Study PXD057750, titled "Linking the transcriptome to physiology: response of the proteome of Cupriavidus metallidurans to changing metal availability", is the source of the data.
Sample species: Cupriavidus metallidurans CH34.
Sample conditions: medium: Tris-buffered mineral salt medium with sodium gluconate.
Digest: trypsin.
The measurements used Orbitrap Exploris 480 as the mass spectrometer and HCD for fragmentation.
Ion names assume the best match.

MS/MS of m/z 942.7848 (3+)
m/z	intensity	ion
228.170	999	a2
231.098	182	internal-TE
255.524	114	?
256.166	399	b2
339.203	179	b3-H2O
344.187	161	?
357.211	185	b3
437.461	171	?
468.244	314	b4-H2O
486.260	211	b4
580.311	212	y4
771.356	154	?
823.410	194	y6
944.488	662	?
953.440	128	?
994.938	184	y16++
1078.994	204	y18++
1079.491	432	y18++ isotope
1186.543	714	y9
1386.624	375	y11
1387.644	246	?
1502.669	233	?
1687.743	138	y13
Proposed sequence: [Carbamidomethyl]-VVTEIAPAGPFWDAEPEHQDYLER (prob. 0.40); or anything else (prob. 0.60)
Neutral mass: 2825.333 Da